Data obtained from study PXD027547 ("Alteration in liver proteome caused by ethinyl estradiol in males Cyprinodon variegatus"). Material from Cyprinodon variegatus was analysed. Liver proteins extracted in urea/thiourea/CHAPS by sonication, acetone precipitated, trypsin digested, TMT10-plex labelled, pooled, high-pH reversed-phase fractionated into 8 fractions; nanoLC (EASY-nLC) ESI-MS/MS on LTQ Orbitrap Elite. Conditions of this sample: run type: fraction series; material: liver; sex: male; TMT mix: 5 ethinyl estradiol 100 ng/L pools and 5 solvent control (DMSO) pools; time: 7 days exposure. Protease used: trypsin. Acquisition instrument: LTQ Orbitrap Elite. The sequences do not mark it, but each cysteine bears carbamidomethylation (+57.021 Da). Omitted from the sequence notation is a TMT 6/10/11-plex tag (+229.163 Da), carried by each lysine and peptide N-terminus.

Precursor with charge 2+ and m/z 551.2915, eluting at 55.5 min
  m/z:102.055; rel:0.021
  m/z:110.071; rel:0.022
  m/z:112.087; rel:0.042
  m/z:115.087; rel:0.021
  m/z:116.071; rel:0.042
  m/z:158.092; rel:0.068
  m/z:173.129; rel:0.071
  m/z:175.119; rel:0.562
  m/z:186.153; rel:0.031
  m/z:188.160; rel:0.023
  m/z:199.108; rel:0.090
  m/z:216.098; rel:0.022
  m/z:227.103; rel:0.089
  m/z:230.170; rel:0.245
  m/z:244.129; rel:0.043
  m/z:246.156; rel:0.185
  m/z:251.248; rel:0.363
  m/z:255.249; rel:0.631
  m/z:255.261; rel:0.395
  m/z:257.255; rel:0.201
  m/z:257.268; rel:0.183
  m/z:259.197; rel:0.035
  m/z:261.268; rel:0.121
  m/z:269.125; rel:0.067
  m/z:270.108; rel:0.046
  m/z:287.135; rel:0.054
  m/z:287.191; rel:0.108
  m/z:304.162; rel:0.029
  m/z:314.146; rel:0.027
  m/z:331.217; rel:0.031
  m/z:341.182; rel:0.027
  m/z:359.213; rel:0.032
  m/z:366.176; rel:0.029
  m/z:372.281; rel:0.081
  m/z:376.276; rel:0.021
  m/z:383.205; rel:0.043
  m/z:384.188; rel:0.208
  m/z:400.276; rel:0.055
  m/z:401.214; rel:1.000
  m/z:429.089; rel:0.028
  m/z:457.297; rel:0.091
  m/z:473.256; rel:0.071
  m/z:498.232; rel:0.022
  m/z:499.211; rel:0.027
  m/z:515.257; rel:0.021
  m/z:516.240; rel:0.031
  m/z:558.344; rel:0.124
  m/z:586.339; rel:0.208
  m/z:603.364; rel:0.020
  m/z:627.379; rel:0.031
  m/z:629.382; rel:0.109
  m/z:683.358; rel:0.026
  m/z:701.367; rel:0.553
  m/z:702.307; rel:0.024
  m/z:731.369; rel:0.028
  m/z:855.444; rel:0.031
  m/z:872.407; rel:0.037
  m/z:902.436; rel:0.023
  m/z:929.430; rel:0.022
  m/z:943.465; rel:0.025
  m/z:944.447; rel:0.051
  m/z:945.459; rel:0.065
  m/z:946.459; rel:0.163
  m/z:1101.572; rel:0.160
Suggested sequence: GLGEDPER, near certain, 99%
Molecular formula: C43[13C]4H77N12[15N]O17
Share of listed intensity explained: 54%
Cleavages seen: 7 of 7
Organism: Cyprinodon variegatus
Measured neutral mass: 1100.568 Da
Fragment assignments:
| m/z | ion |
|---|---|
| 401.214 | y3 |
| 175.119 | y1 |
| 701.367 | b5 |
| 230.170 | cleaved tag |
| 384.188 | y3-NH3 |
| 586.339 | b4 |
| 1101.572 | precursor |
| 558.344 | a4 |
| 287.191 | b1 |
| 457.297 | b3 |
| 199.108 | internal PE-CO |
| 227.103 | internal PE |
| 372.281 | a2 |
| 158.092 | y1-NH3 |
| 400.276 | b2 |
| 287.135 | y2-NH3 |
| 383.205 | y3-H2O |
| 112.087 | R-NH3 immonium |
| 259.197 | a1 |
| 516.240 | y4 |
| 304.162 | y2 |
| 499.211 | y4-NH3 |
| 683.358 | b5-H2O |
| 702.307 | y6 |
| 498.232 | y4-H2O |
| 102.055 | E immonium |